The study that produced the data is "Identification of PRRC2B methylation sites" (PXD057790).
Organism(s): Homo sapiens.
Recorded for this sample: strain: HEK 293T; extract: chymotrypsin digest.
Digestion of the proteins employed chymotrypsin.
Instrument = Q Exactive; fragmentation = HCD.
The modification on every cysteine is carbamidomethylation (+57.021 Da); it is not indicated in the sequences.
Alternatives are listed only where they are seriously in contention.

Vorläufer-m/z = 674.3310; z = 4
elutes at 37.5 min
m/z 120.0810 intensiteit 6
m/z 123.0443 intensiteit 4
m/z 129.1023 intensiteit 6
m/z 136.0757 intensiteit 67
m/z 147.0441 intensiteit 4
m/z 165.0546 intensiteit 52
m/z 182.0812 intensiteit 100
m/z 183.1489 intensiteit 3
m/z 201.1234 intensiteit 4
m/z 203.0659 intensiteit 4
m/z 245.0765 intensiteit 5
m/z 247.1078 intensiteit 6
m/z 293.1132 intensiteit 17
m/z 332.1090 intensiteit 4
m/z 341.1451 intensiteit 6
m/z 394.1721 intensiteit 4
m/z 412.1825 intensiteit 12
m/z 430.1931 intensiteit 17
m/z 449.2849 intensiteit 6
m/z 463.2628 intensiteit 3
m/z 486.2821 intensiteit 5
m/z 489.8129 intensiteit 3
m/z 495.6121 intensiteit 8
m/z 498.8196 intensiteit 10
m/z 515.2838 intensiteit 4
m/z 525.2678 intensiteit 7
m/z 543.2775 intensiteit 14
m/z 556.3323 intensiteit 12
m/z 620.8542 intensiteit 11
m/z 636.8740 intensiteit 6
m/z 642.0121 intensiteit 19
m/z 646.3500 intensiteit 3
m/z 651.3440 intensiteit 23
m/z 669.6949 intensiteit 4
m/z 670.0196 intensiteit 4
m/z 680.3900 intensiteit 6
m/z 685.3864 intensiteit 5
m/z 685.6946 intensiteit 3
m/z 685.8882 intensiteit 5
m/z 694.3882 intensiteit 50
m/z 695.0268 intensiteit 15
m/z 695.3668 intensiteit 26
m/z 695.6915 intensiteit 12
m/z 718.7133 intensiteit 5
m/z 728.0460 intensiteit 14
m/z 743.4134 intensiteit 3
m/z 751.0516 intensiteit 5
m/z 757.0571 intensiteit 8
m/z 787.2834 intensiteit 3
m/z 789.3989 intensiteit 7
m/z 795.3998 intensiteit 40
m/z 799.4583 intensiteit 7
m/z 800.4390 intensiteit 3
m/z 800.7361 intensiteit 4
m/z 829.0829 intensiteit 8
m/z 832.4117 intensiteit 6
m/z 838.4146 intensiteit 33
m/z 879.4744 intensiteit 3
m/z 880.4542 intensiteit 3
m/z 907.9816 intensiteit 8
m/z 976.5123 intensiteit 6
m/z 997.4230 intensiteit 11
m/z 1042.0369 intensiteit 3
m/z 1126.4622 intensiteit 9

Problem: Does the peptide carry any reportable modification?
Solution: Modifications to report: none.

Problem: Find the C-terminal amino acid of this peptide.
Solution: The residue is tyrosine (Y).

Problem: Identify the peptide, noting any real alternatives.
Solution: DLGRKKAKVDEFPLCGHMVSDEY (0.99)

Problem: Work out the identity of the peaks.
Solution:
y1: 182.08
Y immonium: 136.08
b12^2: 694.39
b21^3: 795.40
b22^3: 838.41
b18^3 13C: 695.37
b17^3: 651.34
y2-H2O: 293.11
b18^3: 695.03
b19^3: 728.05
b10^2: 556.33
b11^2: 620.85
b9^2: 498.82
b20^3: 757.06
b13^3: 495.61
b16^2: 907.98
b14^2: 799.46
b17^2: 976.51
b8^2: 449.28
F immonium: 120.08
int. DE: 245.08
b12-H2O^2 13C: 685.89
b12-H2O^2: 685.39
int. SDE: 332.11
a2: 201.12
int. SD: 203.07
b9-H2O^2: 489.81
b18^2: 1042.04
b15^2: 879.47
b12^3: 463.26